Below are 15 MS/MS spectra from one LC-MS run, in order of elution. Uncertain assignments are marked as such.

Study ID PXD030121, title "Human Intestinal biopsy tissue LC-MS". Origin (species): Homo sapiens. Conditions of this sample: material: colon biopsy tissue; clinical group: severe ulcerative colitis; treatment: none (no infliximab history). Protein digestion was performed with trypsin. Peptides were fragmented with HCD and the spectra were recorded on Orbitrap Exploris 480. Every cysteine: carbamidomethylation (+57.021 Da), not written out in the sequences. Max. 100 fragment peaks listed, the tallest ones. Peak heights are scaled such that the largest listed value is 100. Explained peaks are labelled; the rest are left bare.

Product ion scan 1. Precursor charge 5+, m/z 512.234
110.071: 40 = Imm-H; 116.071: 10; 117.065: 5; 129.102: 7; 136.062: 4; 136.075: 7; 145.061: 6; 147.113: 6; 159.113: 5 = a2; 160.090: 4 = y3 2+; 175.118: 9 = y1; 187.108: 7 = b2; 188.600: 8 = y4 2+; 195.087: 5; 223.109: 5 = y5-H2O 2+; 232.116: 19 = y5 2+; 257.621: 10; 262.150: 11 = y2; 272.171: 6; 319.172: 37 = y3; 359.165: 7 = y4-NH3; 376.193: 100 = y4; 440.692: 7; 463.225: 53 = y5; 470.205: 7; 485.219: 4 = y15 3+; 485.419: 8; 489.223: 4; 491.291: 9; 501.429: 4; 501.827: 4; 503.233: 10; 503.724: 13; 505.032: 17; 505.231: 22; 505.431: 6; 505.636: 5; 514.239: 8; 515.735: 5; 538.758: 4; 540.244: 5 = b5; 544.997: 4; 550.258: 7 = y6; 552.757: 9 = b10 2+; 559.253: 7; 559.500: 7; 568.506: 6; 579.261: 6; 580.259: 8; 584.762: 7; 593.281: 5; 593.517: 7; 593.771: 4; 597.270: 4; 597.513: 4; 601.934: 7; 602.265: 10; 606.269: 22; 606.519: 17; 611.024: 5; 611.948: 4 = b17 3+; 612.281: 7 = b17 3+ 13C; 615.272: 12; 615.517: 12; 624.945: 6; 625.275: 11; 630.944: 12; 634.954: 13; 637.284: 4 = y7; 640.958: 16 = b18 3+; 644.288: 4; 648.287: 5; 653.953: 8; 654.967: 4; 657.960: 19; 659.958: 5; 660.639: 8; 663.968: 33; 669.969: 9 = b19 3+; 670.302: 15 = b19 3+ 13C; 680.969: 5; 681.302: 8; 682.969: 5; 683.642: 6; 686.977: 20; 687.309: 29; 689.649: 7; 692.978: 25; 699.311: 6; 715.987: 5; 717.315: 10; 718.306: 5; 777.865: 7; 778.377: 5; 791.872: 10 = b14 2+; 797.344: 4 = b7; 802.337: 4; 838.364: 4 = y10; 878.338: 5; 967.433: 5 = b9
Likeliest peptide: VSTHDQELGHLNNHHGGSSSSGGSR (0.99)
Precursor neutral mass: 2556.134 Da

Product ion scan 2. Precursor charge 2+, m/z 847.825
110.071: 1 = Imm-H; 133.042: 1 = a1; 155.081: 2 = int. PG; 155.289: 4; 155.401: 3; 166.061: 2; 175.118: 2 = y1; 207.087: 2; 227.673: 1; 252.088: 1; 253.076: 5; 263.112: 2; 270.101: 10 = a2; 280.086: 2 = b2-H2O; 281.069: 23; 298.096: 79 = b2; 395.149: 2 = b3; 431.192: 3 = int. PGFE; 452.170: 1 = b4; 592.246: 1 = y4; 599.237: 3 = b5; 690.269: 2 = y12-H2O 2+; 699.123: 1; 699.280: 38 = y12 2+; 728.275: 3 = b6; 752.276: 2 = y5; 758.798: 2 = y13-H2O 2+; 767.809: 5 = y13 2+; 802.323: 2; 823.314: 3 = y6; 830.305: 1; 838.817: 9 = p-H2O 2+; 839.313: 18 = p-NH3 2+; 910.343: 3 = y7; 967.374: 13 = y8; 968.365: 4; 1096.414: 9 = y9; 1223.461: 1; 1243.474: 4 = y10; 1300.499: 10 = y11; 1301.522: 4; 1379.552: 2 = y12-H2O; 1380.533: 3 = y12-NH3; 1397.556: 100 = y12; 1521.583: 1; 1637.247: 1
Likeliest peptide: CHPGFEGSACQCER (0.99)
Precursor neutral mass: 1693.635 Da

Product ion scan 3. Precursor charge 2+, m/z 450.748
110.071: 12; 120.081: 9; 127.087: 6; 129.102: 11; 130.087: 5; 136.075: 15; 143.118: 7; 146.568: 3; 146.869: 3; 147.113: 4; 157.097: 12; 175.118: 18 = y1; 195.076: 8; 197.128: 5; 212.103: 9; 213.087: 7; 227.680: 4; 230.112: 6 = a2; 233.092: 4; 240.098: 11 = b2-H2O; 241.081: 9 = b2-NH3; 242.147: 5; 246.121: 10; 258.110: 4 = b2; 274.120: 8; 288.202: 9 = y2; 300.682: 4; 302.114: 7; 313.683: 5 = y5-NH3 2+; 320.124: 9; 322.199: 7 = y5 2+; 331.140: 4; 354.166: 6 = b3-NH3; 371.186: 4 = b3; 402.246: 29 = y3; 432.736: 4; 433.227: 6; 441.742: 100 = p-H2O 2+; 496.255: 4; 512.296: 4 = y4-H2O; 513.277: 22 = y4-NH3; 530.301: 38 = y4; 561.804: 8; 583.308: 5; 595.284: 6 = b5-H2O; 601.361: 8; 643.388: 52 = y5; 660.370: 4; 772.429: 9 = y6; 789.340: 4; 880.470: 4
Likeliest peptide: QELQNLR (0.99)
Precursor neutral mass: 899.481 Da

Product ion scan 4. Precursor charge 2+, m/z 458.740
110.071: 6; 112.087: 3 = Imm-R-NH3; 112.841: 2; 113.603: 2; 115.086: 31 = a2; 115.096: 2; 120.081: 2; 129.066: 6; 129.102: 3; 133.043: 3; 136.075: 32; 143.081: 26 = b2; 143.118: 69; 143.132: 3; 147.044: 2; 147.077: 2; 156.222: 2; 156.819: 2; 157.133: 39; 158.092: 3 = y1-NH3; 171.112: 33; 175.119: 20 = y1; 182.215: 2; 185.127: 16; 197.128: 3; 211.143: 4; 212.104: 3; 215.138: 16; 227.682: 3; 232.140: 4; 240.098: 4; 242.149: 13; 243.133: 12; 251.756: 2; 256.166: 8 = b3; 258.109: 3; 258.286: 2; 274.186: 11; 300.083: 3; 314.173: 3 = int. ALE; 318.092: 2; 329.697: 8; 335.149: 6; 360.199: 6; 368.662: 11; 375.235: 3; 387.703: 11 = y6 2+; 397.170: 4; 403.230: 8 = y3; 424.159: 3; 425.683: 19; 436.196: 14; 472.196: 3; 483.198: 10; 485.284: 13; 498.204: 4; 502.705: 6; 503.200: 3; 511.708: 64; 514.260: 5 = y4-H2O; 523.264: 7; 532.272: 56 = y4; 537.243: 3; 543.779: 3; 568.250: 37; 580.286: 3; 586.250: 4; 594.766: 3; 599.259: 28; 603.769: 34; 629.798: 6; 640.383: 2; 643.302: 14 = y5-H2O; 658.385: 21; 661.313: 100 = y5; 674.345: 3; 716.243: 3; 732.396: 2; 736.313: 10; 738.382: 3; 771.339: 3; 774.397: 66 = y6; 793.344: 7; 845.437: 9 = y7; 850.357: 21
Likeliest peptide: AALEEVER (0.50); else AALEEEVR (0.40)
Precursor neutral mass: 915.465 Da

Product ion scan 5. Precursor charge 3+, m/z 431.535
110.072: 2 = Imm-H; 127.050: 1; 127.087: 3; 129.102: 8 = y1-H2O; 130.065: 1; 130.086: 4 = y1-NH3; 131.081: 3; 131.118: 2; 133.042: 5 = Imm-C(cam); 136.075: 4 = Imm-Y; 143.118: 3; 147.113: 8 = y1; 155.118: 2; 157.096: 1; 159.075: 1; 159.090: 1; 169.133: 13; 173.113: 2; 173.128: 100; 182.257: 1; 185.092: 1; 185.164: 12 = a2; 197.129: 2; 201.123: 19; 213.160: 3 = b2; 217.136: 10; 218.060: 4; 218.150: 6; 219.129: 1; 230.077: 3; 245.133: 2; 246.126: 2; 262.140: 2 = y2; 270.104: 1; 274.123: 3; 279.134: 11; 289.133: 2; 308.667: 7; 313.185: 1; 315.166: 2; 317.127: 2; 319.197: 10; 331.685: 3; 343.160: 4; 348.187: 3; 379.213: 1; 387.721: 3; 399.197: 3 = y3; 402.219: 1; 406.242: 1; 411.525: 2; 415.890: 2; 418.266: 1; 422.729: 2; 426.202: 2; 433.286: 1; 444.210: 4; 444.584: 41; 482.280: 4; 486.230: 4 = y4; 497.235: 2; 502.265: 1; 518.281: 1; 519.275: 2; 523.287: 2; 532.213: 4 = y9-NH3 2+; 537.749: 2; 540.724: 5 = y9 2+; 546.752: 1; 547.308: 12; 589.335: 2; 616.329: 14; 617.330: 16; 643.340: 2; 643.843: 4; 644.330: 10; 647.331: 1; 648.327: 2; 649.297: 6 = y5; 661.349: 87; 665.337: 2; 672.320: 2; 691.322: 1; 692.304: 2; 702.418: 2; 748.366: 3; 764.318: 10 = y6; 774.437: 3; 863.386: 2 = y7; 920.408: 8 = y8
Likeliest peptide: VLCGVDYSHDK (0.90)
Precursor neutral mass: 1291.583 Da

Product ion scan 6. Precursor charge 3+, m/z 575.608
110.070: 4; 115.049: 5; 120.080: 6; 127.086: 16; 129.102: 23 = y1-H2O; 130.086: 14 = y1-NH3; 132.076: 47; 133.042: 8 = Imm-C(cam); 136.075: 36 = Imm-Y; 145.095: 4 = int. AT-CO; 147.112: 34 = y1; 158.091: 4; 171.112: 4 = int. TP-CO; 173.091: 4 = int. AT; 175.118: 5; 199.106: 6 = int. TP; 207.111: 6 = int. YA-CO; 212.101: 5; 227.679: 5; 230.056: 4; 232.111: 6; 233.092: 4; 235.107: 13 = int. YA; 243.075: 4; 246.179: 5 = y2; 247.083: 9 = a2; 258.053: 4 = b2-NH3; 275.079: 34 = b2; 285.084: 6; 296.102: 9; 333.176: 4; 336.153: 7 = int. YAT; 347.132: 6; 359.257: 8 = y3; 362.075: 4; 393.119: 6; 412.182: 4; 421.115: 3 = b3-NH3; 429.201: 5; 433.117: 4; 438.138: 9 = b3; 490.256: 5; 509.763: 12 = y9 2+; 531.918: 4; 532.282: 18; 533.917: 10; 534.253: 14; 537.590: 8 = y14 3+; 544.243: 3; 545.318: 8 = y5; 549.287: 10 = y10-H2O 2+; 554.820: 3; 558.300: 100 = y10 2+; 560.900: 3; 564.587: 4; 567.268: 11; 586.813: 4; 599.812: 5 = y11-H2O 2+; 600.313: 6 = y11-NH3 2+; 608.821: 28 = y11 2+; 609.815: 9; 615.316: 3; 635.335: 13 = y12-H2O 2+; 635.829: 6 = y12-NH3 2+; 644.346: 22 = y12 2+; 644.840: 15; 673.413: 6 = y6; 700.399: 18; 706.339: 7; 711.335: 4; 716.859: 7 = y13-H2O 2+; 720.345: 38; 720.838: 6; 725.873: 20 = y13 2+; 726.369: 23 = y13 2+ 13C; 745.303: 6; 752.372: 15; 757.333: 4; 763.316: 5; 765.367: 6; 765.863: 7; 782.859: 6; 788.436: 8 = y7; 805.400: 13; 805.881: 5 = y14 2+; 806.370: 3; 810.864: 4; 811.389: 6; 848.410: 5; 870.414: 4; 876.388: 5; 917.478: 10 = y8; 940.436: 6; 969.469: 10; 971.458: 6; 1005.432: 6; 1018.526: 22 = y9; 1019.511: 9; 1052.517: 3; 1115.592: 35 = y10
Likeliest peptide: NCYATPTEDKADLVK (0.99)
Precursor neutral mass: 1723.802 Da

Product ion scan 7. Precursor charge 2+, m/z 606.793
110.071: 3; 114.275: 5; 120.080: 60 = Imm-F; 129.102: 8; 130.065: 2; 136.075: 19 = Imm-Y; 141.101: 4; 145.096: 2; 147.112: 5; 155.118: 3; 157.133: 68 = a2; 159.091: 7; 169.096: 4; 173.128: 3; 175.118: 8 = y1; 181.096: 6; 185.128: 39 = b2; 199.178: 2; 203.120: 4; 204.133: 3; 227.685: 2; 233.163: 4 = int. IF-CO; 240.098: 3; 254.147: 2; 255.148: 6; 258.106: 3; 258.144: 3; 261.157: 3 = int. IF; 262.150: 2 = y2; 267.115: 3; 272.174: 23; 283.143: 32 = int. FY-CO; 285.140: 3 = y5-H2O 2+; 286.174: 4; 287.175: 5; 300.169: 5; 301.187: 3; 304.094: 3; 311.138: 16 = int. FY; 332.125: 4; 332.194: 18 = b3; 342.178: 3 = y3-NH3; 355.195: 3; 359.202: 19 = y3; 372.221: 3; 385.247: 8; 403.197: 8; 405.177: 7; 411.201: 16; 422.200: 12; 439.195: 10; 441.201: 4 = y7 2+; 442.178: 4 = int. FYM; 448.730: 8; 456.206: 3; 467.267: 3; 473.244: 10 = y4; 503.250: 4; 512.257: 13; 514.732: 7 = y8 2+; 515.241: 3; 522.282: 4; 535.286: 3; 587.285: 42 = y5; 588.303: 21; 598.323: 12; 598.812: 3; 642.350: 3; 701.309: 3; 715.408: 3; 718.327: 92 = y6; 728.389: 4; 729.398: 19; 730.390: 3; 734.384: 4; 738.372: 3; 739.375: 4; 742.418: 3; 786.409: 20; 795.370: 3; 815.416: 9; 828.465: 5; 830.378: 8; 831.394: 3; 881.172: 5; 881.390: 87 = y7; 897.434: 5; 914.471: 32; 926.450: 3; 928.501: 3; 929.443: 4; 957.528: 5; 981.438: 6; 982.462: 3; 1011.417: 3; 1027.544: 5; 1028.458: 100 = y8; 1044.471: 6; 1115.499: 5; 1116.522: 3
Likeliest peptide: AIFYMNNPSR (0.99)
Precursor neutral mass: 1211.571 Da

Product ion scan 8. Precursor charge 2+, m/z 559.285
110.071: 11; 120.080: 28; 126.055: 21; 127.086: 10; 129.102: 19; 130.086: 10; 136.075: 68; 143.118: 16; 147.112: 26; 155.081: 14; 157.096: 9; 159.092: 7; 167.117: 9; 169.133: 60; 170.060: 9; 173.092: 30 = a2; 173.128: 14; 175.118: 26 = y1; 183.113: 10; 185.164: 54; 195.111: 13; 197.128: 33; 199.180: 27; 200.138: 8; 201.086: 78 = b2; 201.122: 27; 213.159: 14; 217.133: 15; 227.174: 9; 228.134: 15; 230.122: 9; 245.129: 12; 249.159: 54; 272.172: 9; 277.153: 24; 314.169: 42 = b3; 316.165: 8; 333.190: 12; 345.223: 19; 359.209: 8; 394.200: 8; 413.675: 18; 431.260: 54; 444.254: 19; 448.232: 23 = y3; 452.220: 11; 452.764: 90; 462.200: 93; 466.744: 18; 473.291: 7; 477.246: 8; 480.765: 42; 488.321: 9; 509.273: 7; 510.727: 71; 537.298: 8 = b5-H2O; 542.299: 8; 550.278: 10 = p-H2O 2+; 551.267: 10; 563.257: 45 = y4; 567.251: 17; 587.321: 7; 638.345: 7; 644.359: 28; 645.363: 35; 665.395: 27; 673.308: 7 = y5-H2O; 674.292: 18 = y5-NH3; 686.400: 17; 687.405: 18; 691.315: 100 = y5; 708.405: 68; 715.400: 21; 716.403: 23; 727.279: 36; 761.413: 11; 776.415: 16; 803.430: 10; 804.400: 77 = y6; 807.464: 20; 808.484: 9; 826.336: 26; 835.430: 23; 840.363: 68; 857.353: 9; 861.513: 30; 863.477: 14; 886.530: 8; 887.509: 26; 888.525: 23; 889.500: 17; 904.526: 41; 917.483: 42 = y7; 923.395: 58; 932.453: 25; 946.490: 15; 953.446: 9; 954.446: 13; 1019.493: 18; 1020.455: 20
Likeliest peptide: AELLQDICR (0.99)
Precursor neutral mass: 1116.555 Da

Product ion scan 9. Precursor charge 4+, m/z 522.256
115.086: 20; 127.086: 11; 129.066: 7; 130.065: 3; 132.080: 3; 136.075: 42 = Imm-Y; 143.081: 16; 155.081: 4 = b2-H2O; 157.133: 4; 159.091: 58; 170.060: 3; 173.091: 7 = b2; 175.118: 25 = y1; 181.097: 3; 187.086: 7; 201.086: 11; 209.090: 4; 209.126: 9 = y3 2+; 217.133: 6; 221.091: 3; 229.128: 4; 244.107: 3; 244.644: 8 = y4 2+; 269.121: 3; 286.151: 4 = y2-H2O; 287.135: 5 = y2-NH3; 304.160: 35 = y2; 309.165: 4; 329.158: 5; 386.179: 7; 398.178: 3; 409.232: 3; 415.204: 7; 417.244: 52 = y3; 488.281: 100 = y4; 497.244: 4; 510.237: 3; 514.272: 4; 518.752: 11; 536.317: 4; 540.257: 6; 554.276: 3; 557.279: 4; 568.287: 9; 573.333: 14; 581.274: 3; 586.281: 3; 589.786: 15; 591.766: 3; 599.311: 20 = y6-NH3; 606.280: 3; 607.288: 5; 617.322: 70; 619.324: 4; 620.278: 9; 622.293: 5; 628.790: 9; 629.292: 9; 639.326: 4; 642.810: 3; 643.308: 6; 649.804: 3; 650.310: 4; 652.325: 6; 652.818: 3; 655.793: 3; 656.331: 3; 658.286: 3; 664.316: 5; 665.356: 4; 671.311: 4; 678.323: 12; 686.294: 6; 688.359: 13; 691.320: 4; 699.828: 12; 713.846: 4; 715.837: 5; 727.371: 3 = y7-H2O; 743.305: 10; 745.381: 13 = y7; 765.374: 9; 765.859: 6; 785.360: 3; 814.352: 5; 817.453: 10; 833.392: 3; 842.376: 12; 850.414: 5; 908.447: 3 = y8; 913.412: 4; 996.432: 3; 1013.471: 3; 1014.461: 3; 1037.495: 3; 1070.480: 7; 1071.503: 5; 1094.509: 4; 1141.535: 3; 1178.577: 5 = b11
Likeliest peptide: ATSSPMLYEVVYEAGALER (0.90)
Precursor neutral mass: 2084.995 Da

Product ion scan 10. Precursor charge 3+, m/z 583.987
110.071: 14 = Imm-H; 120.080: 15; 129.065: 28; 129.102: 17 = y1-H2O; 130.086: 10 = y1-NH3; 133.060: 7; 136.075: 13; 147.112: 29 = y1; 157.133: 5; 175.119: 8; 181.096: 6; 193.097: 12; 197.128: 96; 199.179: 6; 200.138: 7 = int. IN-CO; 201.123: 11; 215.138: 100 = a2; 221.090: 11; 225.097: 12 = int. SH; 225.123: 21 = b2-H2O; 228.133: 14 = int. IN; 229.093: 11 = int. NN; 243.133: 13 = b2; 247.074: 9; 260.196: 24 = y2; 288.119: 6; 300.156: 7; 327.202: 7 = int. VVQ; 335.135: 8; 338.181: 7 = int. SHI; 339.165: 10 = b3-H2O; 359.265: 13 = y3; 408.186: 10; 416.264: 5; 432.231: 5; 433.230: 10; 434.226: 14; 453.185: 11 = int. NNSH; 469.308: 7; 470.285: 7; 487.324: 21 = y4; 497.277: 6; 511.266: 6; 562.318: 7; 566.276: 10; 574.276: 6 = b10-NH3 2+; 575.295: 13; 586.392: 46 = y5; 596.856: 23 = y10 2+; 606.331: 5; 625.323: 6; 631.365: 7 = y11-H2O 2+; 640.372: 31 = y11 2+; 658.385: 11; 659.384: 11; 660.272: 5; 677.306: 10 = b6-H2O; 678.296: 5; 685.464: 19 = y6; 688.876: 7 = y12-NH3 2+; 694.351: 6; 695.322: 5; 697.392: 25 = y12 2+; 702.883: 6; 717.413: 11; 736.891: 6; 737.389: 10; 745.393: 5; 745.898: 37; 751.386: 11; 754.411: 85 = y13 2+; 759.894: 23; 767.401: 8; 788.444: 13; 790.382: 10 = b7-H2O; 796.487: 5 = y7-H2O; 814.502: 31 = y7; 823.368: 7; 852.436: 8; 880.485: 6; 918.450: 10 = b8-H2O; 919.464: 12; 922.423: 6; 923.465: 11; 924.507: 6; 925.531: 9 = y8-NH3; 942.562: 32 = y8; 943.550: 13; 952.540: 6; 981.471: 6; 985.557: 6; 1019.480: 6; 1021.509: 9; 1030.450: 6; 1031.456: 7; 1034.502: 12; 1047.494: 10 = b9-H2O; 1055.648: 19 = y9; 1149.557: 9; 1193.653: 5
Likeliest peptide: EINNSHIQEVVQVIK (0.99)
Precursor neutral mass: 1748.939 Da

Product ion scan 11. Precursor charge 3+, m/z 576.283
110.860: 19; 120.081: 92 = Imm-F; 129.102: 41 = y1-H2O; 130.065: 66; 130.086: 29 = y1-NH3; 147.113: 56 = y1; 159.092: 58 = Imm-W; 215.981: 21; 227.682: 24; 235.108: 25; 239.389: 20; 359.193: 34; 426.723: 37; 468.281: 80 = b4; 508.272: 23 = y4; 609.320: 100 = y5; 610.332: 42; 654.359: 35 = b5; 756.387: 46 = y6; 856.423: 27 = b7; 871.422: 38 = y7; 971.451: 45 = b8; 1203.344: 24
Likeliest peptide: KPELWSDDFTDFVK (0.99)
Precursor neutral mass: 1725.827 Da

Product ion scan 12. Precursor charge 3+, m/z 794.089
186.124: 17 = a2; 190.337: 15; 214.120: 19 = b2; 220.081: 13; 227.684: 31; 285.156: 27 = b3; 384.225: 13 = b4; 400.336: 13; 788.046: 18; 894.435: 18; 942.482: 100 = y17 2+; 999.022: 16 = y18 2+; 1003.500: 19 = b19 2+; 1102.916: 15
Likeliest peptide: NVAVIPPGTGMAHQINLEYLSR (0.60); else none of these (0.40)
Precursor neutral mass: 2379.245 Da

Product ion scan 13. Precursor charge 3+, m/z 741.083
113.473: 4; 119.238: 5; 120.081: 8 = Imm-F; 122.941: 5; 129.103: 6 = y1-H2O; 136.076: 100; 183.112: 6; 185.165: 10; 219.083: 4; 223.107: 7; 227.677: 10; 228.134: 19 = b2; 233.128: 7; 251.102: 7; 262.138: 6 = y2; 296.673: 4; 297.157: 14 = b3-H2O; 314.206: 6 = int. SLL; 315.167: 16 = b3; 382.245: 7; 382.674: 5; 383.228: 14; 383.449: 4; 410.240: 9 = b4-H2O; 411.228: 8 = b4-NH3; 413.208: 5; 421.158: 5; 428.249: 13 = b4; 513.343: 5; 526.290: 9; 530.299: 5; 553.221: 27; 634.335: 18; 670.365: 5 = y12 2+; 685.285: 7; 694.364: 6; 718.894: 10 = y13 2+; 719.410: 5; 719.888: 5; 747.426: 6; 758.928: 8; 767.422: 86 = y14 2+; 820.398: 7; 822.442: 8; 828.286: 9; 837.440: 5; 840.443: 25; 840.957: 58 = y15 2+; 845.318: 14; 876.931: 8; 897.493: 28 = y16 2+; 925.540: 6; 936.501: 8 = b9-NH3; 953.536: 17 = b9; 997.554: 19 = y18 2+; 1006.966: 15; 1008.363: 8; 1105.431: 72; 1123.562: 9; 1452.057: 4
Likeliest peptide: LNSLLFPPARPDQVQGLIDK (0.90)
Precursor neutral mass: 2220.227 Da

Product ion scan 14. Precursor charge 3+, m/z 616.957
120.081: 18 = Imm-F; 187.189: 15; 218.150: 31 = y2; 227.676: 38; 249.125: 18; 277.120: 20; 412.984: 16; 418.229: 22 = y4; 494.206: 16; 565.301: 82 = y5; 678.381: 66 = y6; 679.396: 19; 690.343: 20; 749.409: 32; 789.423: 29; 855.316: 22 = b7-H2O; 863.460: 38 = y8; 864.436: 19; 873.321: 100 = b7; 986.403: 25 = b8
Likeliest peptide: ECHSMLDINALFAEAK (0.90)
Precursor neutral mass: 1847.849 Da

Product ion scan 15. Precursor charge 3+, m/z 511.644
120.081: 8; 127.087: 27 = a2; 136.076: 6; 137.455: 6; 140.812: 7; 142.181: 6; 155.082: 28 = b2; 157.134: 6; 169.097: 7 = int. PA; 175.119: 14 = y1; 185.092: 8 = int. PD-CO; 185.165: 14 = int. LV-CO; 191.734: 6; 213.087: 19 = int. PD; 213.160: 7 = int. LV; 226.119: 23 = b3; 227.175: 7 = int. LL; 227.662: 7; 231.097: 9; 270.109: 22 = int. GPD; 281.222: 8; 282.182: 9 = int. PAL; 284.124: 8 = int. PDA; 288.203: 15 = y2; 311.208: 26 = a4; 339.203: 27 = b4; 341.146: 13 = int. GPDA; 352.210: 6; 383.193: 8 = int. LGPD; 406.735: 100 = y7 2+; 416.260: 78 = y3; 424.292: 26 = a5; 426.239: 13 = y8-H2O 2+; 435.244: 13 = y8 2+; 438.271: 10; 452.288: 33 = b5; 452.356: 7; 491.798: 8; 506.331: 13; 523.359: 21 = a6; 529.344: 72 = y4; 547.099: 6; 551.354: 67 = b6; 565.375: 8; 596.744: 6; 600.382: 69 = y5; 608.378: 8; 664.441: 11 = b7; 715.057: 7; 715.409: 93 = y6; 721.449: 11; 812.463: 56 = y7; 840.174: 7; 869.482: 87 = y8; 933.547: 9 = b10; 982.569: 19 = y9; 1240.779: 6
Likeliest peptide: GPALLVLGPDAIQLR (0.99)
Precursor neutral mass: 1531.910 Da